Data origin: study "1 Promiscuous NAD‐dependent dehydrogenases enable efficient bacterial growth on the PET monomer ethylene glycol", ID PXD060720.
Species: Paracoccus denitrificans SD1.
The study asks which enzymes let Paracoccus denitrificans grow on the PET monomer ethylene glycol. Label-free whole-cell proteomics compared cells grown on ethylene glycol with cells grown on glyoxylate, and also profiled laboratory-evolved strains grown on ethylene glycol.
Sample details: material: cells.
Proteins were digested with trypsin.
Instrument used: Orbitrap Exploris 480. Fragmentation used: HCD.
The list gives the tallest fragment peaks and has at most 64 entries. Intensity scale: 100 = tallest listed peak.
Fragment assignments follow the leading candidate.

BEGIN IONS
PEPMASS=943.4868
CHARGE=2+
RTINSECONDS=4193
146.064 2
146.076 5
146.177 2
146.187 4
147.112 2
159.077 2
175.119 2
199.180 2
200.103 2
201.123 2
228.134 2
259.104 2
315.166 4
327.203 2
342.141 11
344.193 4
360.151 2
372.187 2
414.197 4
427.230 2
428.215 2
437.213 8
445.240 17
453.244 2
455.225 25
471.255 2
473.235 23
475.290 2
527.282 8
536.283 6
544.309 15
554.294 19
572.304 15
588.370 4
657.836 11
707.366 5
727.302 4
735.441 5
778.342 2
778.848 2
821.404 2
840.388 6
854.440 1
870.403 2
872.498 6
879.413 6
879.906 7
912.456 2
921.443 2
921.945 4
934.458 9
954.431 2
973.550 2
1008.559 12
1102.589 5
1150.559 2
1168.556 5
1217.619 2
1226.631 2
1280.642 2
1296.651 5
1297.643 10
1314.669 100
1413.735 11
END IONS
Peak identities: 147.11: y1 +K; 475.29: y4 +NTL; 588.37: y5 +L; 735.44: y6 +F; 872.50: y7 +H; 973.55: y8 +T; 1102.59: y9 +E; 1217.62: y10 +D; 1314.67: y11 +P; 657.84: y11++; 1413.74: y12 +V; 707.37: y12++; 159.08: b2 +TG; 360.15: b5 +SGG; 473.24: b6 +L; 572.30: b7 +V; 1296.65: y11-H2O; 1297.64: y11-NH3; 342.14: b5-H2O; 455.23: b6-H2O; 554.29: b7-H2O; 445.24: a6; 544.31: a7; 228.13: int(LN); 259.10: int(GSGG); 315.17: int(SGGL); 327.20: int(GGLV); 727.30: int(PDETHF)
Match: TGSGGLVPDETHFLNTLK, probability 99%
Formula: C83H132N22O28
Calculated monoisotopic mass: 1884.9581 Da
Precursor mass error: +0.5 ppm
Share of listed intensity explained: 71%
Cleavages seen: 12 of 17